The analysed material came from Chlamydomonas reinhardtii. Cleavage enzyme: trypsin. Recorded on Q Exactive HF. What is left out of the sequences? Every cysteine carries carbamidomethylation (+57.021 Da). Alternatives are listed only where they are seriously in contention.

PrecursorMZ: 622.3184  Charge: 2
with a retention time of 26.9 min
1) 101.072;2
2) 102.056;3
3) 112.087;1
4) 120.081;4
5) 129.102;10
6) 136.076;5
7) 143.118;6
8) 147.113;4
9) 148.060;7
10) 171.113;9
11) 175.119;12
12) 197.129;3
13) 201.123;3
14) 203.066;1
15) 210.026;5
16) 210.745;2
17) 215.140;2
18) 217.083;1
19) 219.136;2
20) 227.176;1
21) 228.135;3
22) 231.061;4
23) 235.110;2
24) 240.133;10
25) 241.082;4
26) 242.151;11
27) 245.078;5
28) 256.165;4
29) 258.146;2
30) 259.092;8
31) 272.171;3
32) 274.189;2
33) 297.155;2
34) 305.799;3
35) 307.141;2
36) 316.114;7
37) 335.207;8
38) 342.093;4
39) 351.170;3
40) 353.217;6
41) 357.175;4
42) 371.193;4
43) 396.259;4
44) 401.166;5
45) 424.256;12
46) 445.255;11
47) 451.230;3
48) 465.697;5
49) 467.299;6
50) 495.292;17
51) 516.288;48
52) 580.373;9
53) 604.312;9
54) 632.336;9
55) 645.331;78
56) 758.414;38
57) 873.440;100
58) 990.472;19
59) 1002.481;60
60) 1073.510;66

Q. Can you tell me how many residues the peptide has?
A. 12 residues long.

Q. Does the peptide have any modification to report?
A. No, nothing to report.

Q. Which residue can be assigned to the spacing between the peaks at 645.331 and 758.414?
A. Observed difference: 113.083. Matching residue: leucine or isoleucine (L/I). Residue mass: 113.084.

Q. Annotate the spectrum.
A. {"y1": 175.12, "y2": 274.19, "y4": 445.26, "y5": 516.29, "y6": 645.33, "y7": 758.41, "y8": 873.44, "y9": 1002.48, "y10": 1073.51, "b2": 171.11, "b3": 242.15, "b4": 371.19, "a2": 143.12, "internal ED-CO": 217.08, "internal ED": 245.08, "internal AED": 316.11, "E immonium": 102.06, "R-NH3 immonium": 112.09}

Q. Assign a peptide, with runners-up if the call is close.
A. GLAEDIEAGNVR (prob. 0.99)

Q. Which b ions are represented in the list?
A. b2, b3 and b4.

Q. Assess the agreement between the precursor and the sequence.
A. Calc. m/z 622.3175, error +1.5 ppm.